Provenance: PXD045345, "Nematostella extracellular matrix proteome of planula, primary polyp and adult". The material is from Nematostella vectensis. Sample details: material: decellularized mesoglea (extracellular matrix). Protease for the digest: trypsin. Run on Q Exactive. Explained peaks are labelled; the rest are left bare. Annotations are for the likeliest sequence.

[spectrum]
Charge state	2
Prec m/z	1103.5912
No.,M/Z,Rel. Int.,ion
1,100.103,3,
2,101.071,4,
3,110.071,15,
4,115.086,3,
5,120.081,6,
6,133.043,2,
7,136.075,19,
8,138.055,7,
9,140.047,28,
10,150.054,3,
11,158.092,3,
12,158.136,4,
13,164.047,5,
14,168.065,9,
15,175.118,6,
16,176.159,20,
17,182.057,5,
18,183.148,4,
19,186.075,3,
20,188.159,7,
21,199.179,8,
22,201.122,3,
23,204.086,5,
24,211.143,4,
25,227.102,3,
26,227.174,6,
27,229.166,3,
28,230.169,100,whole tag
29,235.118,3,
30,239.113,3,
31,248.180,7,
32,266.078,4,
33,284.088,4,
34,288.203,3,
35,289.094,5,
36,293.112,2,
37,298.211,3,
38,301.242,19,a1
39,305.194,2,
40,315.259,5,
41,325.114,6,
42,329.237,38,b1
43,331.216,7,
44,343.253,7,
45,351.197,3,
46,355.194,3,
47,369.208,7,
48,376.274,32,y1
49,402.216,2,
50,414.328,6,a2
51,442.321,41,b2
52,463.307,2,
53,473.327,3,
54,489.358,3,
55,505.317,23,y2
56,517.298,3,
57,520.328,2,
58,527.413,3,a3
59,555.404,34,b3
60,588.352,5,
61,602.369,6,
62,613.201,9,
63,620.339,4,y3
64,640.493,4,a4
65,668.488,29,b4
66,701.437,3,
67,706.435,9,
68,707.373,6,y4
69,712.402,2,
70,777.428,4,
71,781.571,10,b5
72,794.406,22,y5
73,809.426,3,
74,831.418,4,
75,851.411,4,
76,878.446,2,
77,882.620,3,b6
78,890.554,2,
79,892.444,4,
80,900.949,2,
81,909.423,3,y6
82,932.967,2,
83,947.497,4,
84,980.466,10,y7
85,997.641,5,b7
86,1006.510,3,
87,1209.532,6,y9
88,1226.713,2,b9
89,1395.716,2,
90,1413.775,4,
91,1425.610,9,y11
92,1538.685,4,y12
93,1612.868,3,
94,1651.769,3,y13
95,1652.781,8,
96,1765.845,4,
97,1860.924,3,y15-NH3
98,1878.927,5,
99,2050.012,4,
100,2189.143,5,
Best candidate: (+229.16)-VLILITDNDAN(+0.98)SSDEK(+229.16) - very strong
Intensity explained: 52%
Bonds covered: 14 of 15
Taxon: Nematostella vectensis